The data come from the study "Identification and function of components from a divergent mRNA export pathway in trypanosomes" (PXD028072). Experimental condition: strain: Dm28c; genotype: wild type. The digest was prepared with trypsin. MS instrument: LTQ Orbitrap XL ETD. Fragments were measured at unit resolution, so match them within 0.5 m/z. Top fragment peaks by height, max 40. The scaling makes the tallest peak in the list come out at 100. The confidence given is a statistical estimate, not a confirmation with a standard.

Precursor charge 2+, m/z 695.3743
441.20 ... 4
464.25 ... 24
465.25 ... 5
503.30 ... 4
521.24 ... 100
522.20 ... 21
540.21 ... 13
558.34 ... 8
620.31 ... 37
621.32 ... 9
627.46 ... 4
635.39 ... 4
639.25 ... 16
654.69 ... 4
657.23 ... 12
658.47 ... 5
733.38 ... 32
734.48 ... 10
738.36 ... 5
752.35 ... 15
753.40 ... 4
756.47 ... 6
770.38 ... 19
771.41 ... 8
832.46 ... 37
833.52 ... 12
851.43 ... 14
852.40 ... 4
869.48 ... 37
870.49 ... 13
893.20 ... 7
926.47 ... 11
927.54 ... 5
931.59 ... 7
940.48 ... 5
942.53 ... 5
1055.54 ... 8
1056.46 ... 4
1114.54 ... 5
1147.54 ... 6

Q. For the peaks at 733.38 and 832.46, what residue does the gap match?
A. The peaks are 99.08 apart, matching valine (V) with residue mass 99.07.

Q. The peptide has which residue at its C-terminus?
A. The residue is arginine (R).

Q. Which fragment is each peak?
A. 464.25 y4+, 521.24 y5+ +G, 620.31 y6+ +V, 733.38 y7+ +L, 832.46 y8+ +V, 931.59 y9+ +V, 1147.54 y11+ +SE, 558.34 b5+, 657.23 b6+ +V, 770.38 b7+ +L, 869.48 b8+ +V, 926.47 b9+ +G, 1114.54 b11+ +GM, 503.30 y5-H2O+, 441.20 b4-H2O+, 540.21 b5-H2O+, 639.25 b6-H2O+, 752.35 b7-H2O+, 851.43 b8-H2O+, 465.25 y4+ M+1, 522.20 y5+ M+1, 621.32 y6+ M+1, 734.48 y7+ M+1, 771.41 b7+ M+1, 833.52 y8+ M+1, 852.40 b8-H2O+ M+1, 870.49 b8+ M+1, 927.54 b9+ M+1

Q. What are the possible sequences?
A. EISEVVLVGGMTR
Probability correct: 0.99

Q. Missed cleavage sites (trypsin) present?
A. No missed cleavages.